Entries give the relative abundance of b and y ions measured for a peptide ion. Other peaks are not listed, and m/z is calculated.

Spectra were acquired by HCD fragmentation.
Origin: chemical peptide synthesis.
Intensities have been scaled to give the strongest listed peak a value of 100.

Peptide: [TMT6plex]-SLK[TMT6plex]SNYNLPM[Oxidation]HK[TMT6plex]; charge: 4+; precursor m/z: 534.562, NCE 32
257.17:15 y2(2+)
317.20:1 b1
330.69:3 y3(2+)
376.28:24 y1
379.22:41 y4(2+)
394.28:6 b3(2+)
435.76:3 y5(2+)
437.79:4 b4(2+)
494.81:29 b5(2+)
513.33:33 y2
576.34:29 b6(2+)
633.37:100 b7(2+)
660.37:21 y3
689.91:64 b8(2+)
757.42:14 y4
811.95:3 b10(2+)

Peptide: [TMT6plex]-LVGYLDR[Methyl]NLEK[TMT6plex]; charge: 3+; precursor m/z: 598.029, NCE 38
343.25:48 b1
376.28:45 y1
442.32:23 b2
451.78:100 y5(2+)
499.34:22 b3
505.32:42 y2
509.30:3 y6(2+)
530.82:9 b7(2+)
565.84:7 y7(2+)
587.84:6 b8(2+)
618.40:28 y3
644.38:3 b9(2+)
647.37:4 y8(2+)
662.41:39 b4
675.88:27 y9(2+)
708.91:14 b10(2+)
725.42:50 y10(2+)
732.45:33 y4
775.49:15 b5
890.52:39 b6
1293.74:4 y8
1416.80:2 b10

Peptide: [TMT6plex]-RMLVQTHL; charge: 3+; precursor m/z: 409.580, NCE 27
132.10:16 y1
193.64:3 b1(2+)
249.64:1 y4(2+)
269.16:14 y2
315.70:2 b3(2+)
365.24:5 b4(2+)
370.21:4 y3
429.27:47 b5(2+)
479.79:100 b6(2+)
498.27:4 y4
517.31:2 b2
548.32:50 b7(2+)
597.34:4 y5
729.46:2 b4
857.52:4 b5
958.57:7 b6

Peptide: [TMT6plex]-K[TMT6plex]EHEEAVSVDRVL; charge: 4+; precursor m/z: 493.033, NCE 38
132.10:1 y1
231.17:2 y2
285.18:11 b3(3+)
294.22:2 b1(2+)
328.20:30 b4(3+)
358.74:33 b2(2+)
371.21:53 b5(3+)
387.27:20 y3
394.89:29 b6(3+)
427.27:83 b3(2+)
491.79:50 b4(2+)
502.30:35 y4
556.31:100 b5(2+)
587.43:2 b1
591.83:61 b6(2+)
601.37:25 y5
641.36:5 b7(2+)
684.88:2 b8(2+)
688.40:84 y6
716.47:2 b2
787.47:13 y7
858.50:6 y8
987.55:2 y9

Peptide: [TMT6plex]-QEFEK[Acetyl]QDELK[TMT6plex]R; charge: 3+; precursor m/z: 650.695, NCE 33
120.08:2 imm(F)
175.12:26 y1
266.69:2 y2(2+)
323.23:20 y3(2+)
358.23:16 b1
387.76:100 y4(2+)
445.27:6 y5(2+)
467.25:4 b5(2+)
487.27:16 b2
509.30:1 y6(2+)
532.38:1 y2
594.35:28 y7(2+)
634.34:10 b3
645.46:2 y3
658.87:3 y8(2+)
732.41:12 y9(2+)
763.38:16 b4
774.50:3 y4
796.93:12 y10(2+)
888.48:15 b10(2+)
933.49:6 b5
1017.59:1 y6
1061.55:2 b6
1176.57:14 b7
1305.62:3 b8

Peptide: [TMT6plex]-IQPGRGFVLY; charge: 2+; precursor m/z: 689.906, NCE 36
182.08:13 y1
295.17:19 y2
343.25:58 b1
391.25:18 b5(2+)
419.76:7 b6(2+)
471.31:79 b2
493.29:27 b7(2+)
542.83:53 b8(2+)
599.37:53 b9(2+)
625.39:14 b4
754.42:3 y6
781.49:3 b5
811.45:7 y7
908.50:100 y8
985.58:6 b7
1036.56:74 y9
1084.65:17 b8
1197.73:5 b9

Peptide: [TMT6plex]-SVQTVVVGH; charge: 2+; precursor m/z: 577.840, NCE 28
156.08:100 y1
213.10:61 y2
312.17:31 y3
411.24:10 y4
544.33:6 b3
645.38:22 b4
744.45:61 b5
843.51:91 b6
942.58:68 b7
999.60:77 b8

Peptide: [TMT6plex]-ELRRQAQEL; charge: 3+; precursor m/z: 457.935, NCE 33
132.10:29 y1
359.21:57 b1
392.75:14 b4(2+)
450.75:36 y7(2+)
492.30:43 b6(2+)
507.30:100 y8(2+)

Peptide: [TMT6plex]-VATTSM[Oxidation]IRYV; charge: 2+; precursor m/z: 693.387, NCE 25
281.15:19 y2
329.24:100 b1
400.28:32 b2
501.32:14 b3
550.33:8 y4
553.32:89 b8(2+)
602.37:16 b4
634.85:46 b9(2+)
689.40:11 b5
836.44:22 b6
885.45:8 y7
949.52:14 b7
986.50:16 y8
1057.53:59 y9

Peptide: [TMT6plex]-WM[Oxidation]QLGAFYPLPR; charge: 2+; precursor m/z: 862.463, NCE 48
175.12:67 y1
272.17:98 y2
385.26:8 y3
416.25:100 b1
482.31:67 y4
563.28:15 b2
645.37:22 y5
691.34:20 b3
792.44:10 y6
804.43:2 b4
861.45:18 b5
863.48:5 y7
920.50:15 y8
932.49:12 b6
1033.58:10 y9
1079.55:5 b7
1161.64:8 y10

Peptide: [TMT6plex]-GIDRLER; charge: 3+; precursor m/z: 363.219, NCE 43
175.12:100 y1
209.13:1 y3(2+)
287.19:58 b1
304.16:36 y2
336.21:20 b4(2+)
344.69:8 y5(2+)
400.28:28 b2
401.23:7 y6(2+)
417.25:45 y3
515.30:33 b3

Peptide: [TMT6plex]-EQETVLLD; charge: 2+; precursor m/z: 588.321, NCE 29
247.13:24 y2
360.21:2 y3
487.27:1 b2
560.33:8 y5
616.31:5 b3
717.36:28 b4
816.43:100 b5
817.43:12 y7
929.51:90 b6

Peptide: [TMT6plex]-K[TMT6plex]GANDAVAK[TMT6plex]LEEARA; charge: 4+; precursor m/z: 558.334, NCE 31
317.19:3 y3
472.78:3 b5(2+)
558.83:100 y8(2+)
595.70:1 b11(3+)
638.71:4 b12(3+)
643.89:1 y10(2+)